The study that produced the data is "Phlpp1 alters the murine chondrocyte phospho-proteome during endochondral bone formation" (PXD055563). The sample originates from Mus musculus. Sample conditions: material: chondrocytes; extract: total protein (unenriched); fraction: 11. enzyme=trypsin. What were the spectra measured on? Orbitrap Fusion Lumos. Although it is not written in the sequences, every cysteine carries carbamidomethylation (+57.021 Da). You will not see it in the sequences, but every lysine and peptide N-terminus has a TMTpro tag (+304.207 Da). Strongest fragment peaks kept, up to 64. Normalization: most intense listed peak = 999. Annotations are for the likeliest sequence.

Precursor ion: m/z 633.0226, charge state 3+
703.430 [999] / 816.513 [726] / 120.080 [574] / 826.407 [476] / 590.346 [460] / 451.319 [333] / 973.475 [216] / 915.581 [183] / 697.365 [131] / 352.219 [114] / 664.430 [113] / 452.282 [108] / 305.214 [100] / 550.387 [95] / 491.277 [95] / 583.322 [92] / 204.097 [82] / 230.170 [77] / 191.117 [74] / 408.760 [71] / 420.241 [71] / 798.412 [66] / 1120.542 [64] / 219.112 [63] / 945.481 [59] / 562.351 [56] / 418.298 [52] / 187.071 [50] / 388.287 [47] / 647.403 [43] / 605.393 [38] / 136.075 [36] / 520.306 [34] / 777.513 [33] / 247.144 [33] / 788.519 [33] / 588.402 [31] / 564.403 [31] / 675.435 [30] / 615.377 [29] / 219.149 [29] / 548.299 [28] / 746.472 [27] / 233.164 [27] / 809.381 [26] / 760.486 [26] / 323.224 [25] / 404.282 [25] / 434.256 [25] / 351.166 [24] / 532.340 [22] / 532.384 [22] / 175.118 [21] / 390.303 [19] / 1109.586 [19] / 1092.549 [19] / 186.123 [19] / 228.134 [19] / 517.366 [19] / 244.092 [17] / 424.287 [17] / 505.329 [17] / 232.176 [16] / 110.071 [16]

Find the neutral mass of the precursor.
Computed: 1896.046 Da. Method: (m/z − 1.00728) × 3.

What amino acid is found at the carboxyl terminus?
The residue is lysine (K).

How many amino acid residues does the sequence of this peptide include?
It has 10 residues.

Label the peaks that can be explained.
451.319 y1+, 550.387 y2+, 664.430 y3+, 777.513 y4+, 452.282 b1+, 583.322 b2+, 697.365 b3+, 826.407 b4+, 973.475 b5+, 1120.542 b6+, 647.403 y3-NH3+, 760.486 y4-NH3+, 809.381 b4-NH3+, 424.287 a1+, 798.412 a4+, 945.481 a5+, 1092.549 a6+, 120.080 F immonium, 305.214 tag ion

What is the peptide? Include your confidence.
* FMNEFFLNVK [0.99]